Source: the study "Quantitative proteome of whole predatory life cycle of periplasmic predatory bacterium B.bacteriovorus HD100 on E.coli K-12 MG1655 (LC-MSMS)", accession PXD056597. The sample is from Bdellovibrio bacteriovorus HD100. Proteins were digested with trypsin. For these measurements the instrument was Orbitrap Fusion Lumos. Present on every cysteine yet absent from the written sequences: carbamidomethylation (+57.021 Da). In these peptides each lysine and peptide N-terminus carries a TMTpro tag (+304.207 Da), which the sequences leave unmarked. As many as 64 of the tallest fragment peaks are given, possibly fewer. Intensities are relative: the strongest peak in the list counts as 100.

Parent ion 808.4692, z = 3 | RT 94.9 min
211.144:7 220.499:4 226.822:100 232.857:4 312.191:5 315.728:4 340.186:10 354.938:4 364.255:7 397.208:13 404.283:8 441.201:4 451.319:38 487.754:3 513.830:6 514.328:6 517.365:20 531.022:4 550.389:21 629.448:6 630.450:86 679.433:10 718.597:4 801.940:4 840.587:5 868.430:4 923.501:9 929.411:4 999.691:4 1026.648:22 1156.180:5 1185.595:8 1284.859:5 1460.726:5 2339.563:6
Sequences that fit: {"VIIPLEGLVDFDEEVK": "near certain, 99%"}
Elemental formula: C100[13C]14H185N19[15N]4O33
Calculated mass: 2422.3856 Da
Precursor mass error: +0.1 ppm
Explained intensity: 57%
Bonds covered: 10 of 15
Organism: Bdellovibrio bacteriovorus
Neutral mass: 2422.386 Da
Peaks accounted for: 211.144 internal IP, 340.186 internal PLE, 397.208 internal PLEG, 404.283 b1+, 451.319 y1+, 517.365 b2+, 550.389 y2+, 630.450 b3+, 679.433 y3+, 840.587 b5+, 923.501 y5+, 1026.648 b7+, 1185.595 y7+